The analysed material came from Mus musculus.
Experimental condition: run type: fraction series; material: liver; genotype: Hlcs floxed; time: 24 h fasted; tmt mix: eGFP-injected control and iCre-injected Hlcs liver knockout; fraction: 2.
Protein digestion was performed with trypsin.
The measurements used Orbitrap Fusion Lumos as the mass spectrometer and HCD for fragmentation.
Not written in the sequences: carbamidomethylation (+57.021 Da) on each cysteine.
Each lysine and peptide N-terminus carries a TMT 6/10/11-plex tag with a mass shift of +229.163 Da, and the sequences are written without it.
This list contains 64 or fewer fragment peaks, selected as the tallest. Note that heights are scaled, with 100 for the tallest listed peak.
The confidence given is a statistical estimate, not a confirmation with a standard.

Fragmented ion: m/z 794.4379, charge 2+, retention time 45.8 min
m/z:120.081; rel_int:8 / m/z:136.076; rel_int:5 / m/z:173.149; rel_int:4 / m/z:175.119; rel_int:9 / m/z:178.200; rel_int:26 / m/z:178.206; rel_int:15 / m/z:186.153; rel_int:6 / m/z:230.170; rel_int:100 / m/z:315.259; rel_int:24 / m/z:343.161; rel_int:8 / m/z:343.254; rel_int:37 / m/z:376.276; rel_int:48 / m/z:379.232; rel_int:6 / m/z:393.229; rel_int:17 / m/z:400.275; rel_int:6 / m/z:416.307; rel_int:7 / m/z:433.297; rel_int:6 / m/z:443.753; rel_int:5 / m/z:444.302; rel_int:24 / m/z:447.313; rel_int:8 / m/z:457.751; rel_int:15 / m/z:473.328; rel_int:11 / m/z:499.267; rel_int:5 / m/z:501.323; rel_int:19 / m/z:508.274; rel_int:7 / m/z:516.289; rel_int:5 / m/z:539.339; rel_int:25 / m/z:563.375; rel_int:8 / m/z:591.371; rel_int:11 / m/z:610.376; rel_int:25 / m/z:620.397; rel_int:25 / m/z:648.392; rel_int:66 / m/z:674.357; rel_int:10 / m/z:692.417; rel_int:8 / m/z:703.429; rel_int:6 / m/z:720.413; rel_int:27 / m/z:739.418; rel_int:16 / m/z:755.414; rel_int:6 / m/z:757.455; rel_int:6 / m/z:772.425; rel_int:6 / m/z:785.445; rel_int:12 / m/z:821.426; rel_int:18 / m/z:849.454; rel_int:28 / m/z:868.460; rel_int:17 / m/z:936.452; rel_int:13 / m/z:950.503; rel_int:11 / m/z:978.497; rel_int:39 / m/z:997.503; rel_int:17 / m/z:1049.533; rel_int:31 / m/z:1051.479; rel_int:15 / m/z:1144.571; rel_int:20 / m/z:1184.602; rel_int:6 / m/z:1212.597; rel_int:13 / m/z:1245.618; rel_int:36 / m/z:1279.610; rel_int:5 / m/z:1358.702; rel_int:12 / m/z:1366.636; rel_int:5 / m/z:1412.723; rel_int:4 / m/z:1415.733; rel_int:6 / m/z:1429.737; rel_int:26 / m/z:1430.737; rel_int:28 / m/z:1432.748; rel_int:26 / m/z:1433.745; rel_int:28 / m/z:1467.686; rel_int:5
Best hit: LTFEEEAYK 99%
Calculated monoisotopic mass: 1586.8598 Da
Precursor error: +0.9 ppm
Share of listed intensity explained: 54%
Bonds covered: 8 of 8
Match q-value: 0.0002
Observed mass: 1586.861 Da
Ion assignments:
m/z:120.081; rel_int:8; assignment:imm. F / m/z:136.076; rel_int:5; assignment:imm. Y / m/z:173.149; rel_int:4; assignment:? / m/z:175.119; rel_int:9; assignment:? / m/z:178.200; rel_int:26; assignment:? / m/z:178.206; rel_int:15; assignment:? / m/z:186.153; rel_int:6; assignment:? / m/z:230.170; rel_int:100; assignment:tag ion / m/z:315.259; rel_int:24; assignment:a1 / m/z:343.161; rel_int:8; assignment:? / m/z:343.254; rel_int:37; assignment:b1 / m/z:376.276; rel_int:48; assignment:y1 / m/z:379.232; rel_int:6; assignment:? / m/z:393.229; rel_int:17; assignment:? / m/z:400.275; rel_int:6; assignment:? / m/z:416.307; rel_int:7; assignment:a2 / m/z:433.297; rel_int:6; assignment:? / m/z:443.753; rel_int:5; assignment:? / m/z:444.302; rel_int:24; assignment:b2 / m/z:447.313; rel_int:8; assignment:? / m/z:457.751; rel_int:15; assignment:? / m/z:473.328; rel_int:11; assignment:? / m/z:499.267; rel_int:5; assignment:? / m/z:501.323; rel_int:19; assignment:? / m/z:508.274; rel_int:7; assignment:? / m/z:516.289; rel_int:5; assignment:? / m/z:539.339; rel_int:25; assignment:y2 / m/z:563.375; rel_int:8; assignment:a3 / m/z:591.371; rel_int:11; assignment:b3 / m/z:610.376; rel_int:25; assignment:y3 / m/z:620.397; rel_int:25; assignment:? / m/z:648.392; rel_int:66; assignment:? / m/z:674.357; rel_int:10; assignment:? / m/z:692.417; rel_int:8; assignment:a4 / m/z:703.429; rel_int:6; assignment:? / m/z:720.413; rel_int:27; assignment:b4 / m/z:739.418; rel_int:16; assignment:y4 / m/z:755.414; rel_int:6; assignment:? / m/z:757.455; rel_int:6; assignment:? / m/z:772.425; rel_int:6; assignment:? / m/z:785.445; rel_int:12; assignment:? / m/z:821.426; rel_int:18; assignment:? / m/z:849.454; rel_int:28; assignment:b5 / m/z:868.460; rel_int:17; assignment:y5 / m/z:936.452; rel_int:13; assignment:? / m/z:950.503; rel_int:11; assignment:a6 / m/z:978.497; rel_int:39; assignment:b6 / m/z:997.503; rel_int:17; assignment:y6 / m/z:1049.533; rel_int:31; assignment:b7 / m/z:1051.479; rel_int:15; assignment:? / m/z:1144.571; rel_int:20; assignment:y7 / m/z:1184.602; rel_int:6; assignment:a8 / m/z:1212.597; rel_int:13; assignment:b8 / m/z:1245.618; rel_int:36; assignment:y8 / m/z:1279.610; rel_int:5; assignment:? / m/z:1358.702; rel_int:12; assignment:? / m/z:1366.636; rel_int:5; assignment:? / m/z:1412.723; rel_int:4; assignment:? / m/z:1415.733; rel_int:6; assignment:? / m/z:1429.737; rel_int:26; assignment:? / m/z:1430.737; rel_int:28; assignment:? / m/z:1432.748; rel_int:26; assignment:? / m/z:1433.745; rel_int:28; assignment:? / m/z:1467.686; rel_int:5; assignment:?